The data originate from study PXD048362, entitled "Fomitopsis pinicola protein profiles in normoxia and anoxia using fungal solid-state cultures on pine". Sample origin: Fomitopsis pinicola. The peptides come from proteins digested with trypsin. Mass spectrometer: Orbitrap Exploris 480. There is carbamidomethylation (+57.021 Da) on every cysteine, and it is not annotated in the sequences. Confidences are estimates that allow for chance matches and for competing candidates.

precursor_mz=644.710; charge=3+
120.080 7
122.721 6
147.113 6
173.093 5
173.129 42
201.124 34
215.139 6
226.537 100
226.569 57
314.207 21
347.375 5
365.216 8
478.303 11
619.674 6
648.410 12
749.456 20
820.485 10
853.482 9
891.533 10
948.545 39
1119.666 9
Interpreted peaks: y_1 at 147.11 | y_3 at 365.22 | y_4 at 478.30 | y_6 at 648.41 | y_7 at 749.46 | y_8 at 820.49 | y_9 at 891.53 | y_10 at 948.55 | b_2 at 201.12 | b_3 at 314.21 | b_10-H2O at 853.48 | a_2 at 173.13 | internal-AT at 173.09 | internal-IT at 215.14 | imm F at 120.08
Top candidate: TVLITGASAGIGAATAVLFAK
Confidence: 0.99
Elemental formula: C88H150N22O26; Calculated mass: 1931.1092 Da; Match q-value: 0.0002; Precursor neutral mass: 1931.108 Da